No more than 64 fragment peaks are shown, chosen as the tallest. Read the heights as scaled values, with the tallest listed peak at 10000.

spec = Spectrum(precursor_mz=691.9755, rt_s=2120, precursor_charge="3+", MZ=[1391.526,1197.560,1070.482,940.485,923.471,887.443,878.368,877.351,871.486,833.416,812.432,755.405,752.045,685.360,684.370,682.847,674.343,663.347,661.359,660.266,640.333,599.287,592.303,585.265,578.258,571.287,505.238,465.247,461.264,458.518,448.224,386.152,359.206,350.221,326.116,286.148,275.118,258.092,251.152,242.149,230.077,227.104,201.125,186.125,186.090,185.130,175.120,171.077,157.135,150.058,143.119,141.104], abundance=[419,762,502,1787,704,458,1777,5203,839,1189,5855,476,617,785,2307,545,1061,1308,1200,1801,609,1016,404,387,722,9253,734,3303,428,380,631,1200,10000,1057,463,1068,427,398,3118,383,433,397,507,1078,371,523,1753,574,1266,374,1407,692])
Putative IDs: {"[Carbamidomethyl]-KFDGPC[Carbamidomethyl]DPC[Carbamidomethyl]QGALPDPSR": "moderate, 80%", "K[Carbamidomethyl]FDGPC[Carbamidomethyl]DPC[Carbamidomethyl]QGALPDPSR": "very low, 10%"}
The doubt is over which residue is modified.
Protein: Agrin (AGRN, O00468); Protein positions: 312-329; Taxon: Homo sapiens
Fragment annotation for the leading candidate: 157.135 is int AL-CO, 175.120 is y1, 185.130 is int AL, 186.090 is int QG, 186.125 is b1, 242.149 is int GAL, 258.092 is int PC[Carbamidomethyl], 286.148 is y5²⁺, 359.206 is y3, 386.152 is int PC[Carbamidomethyl]Q, 448.224 is b3, 505.238 is b4, 571.287 is y5, 585.265 is b5-NH3, 599.287 is y11²⁺, 660.266 is b11²⁺, 684.370 is y6, 755.405 is y7, 812.432 is y8, 877.351 is b7, 923.471 is y9-NH3, 940.485 is y9, 1197.560 is y11

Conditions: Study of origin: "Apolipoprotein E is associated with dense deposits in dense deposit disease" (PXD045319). The material is from Homo sapiens. The sample: material: laser-microdissected glomeruli (FFPE kidney biopsy); clinical group: dense deposit disease. Proteins were cut into peptides with trypsin.